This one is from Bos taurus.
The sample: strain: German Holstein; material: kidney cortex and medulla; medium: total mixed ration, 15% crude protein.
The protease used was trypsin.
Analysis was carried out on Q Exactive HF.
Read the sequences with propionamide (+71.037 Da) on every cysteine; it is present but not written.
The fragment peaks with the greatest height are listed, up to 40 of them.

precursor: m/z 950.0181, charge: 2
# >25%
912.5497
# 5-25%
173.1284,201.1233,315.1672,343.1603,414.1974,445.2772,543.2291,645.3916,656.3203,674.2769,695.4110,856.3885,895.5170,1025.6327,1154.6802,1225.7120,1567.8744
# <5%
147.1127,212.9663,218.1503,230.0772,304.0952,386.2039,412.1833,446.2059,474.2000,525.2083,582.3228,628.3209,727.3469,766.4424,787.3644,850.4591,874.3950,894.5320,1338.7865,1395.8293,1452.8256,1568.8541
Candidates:
1. SIMN(deam)GGLAEIPGLSINLAK: probable, 90%
Modified residues: deamidation on N4
Molecular formula: C83H143N21O27S
Mass error: +1.8 ppm
Bonds covered: 13 of 18
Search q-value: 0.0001
Precursor neutral mass: 1898.022 Da
Order not shown by the fragments: S1-I2, P11-L13, S14-I15, N16-L17
Marked peaks:
912.5497 y(9)
1225.7120 y(12)
201.1233 b(2)
173.1284 a(2)
1154.6802 y(11)
1025.6327 y(10)
543.2291 b(6)-H2O
645.3916 y(6)
445.2772 y(4)
343.1603 N(deam)GGL internal
315.1672 SIN internal
1567.8744 y(16)
895.5170 y(9)-NH3
856.3885 b(9)-H2O
218.1503 y(2)
1395.8293 y(14)
582.3228 PGLSIN internal
874.3950 b(9)
230.0772 N(deam)GG internal
304.0952 MN(deam)G internal
894.5320 y(9)-H2O
1452.8256 y(15)
147.1127 y(1)
727.3469 b(8)-H2O
1338.7865 y(13)